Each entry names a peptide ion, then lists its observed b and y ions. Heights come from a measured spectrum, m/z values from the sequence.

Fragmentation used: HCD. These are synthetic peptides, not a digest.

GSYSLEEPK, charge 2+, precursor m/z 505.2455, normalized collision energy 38
145.061; 8 (b2+),
147.113; 10 (y1+),
244.166; 100 (y2+),
373.208; 5 (y3+),
502.251; 9 (y4+),
615.335; 10 (y5+),
702.367; 22 (y6+),
865.430; 3 (y7+)

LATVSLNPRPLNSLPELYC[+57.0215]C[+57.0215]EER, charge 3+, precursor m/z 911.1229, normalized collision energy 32
175.119; 8 (y1+),
185.128; 22 (b2+),
286.176; 25 (b3+),
304.162; 8 (y2+),
385.245; 3 (b4+),
458.668; 2 (y6++),
472.277; 2 (b5+),
593.235; 6 (y4+),
628.258; 34 (y9++),
638.872; 2 (b12++),
682.388; 5 (b13++),
699.404; 3 (b7+),
753.265; 17 (y5+),
916.329; 27 (y6+),
952.557; 6 (b9+),
968.456; 4 (y15++),
1016.983; 47 (y16++),
1029.413; 26 (y7+),
1074.004; 35 (y17++),
1130.546; 23 (y18++),
1158.455; 13 (y8+),
1174.062; 80 (y19++),
1223.596; 23 (y20++),
1255.508; 100 (y9+),
1274.120; 26 (y21++),
1276.737; 2 (b12+),
1309.639; 7 (y22++),
1363.769; 7 (b13+),
1368.592; 2 (y10+),
1455.624; 2 (y11+),
1476.853; 15 (b14+),
1779.804; 3 (y14+)

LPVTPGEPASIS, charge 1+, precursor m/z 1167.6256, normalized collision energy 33
211.144; 24 (b2+),
219.134; 2 (y2+),
306.166; 5 (y3+),
310.213; 17 (b3+),
377.203; 2 (y4+),
411.260; 53 (b4+),
474.256; 100 (y5+),
508.313; 1 (b5+),
565.334; 6 (b6+),
603.298; 3 (y6+),
694.377; 24 (b7+),
757.373; 58 (y8+),
858.420; 12 (y9+),
862.467; 3 (b9+),
949.499; 3 (b10+),
1054.542; 2 (y11+),
1062.583; 2 (b11+)

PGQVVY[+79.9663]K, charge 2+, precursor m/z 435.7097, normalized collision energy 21
147.113; 13 (y1+),
155.081; 29 (b2+),
283.140; 56 (b3+),
358.673; 15 (y5++),
382.208; 36 (b4+),
390.142; 42 (y2+),
481.277; 19 (b5+),
489.211; 60 (y3+),
588.279; 67 (y4+),
716.338; 17 (y5+),
724.307; 14 (b6+),
773.359; 100 (y6+)

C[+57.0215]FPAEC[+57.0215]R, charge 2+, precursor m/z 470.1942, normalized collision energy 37
175.119; 12 (y1+),
308.106; 2 (b2+),
316.645; 12 (y5++),
335.150; 28 (y2+),
464.192; 10 (y3+),
535.229; 26 (y4+),
632.282; 100 (y5+),
779.350; 2 (y6+)

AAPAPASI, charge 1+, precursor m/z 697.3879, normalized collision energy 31
219.134; 11 (y2+),
240.134; 20 (b3+),
290.171; 3 (y3+),
311.171; 11 (b4+),
387.224; 100 (y4+),
408.224; 2 (b5+),
458.261; 6 (y5+),
479.261; 3 (b6+),
555.314; 40 (y6+),
566.293; 3 (b7+),
626.351; 2 (y7+)